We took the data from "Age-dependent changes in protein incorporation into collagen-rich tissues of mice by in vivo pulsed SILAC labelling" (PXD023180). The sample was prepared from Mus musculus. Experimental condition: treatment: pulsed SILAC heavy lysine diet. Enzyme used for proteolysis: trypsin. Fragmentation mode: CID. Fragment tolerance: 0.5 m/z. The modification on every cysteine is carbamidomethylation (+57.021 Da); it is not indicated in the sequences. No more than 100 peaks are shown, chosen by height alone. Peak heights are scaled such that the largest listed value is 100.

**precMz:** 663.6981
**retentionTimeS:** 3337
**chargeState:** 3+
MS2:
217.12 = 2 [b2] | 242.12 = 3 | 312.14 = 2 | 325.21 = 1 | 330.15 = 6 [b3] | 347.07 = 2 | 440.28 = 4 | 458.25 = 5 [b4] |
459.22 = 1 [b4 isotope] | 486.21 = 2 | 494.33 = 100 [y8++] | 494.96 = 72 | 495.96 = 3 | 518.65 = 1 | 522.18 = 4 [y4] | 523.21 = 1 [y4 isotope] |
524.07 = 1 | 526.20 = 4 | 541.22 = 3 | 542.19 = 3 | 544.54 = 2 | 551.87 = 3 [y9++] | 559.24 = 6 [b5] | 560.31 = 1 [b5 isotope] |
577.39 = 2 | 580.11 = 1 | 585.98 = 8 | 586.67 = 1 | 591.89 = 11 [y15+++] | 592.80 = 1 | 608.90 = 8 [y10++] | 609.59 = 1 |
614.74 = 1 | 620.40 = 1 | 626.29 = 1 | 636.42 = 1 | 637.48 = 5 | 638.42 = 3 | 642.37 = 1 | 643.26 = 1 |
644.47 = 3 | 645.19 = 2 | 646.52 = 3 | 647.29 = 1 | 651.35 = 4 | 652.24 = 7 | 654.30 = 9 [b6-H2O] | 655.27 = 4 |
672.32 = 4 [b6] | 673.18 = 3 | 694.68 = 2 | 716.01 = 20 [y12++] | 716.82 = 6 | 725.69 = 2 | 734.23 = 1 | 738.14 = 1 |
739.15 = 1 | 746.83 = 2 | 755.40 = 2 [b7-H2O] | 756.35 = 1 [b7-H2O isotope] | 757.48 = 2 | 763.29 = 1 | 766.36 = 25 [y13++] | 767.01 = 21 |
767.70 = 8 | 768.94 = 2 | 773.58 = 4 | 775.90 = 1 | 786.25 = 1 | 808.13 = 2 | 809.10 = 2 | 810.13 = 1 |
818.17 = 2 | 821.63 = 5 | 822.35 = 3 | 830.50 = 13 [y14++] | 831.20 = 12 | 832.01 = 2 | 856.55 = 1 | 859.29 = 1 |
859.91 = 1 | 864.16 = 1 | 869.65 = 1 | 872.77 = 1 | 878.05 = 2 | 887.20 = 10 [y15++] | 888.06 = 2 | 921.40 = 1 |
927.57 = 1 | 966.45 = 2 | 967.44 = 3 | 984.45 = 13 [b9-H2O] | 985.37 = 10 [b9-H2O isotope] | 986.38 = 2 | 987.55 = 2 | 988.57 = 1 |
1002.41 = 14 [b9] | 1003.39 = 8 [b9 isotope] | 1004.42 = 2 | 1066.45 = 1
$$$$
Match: TDLQTITNDPRLVFTVR, firm, 99%
PTMs: none
Formula: C87H145N25O28
Error: +1.7 ppm
Matched intensity: 51%
Bond coverage: 9 of 16
Protein match: Collagen alpha-3(VI) chain (Col6a3, E9PWQ3)
Taxon: Mus musculus
Neutral mass: 1988.072 Da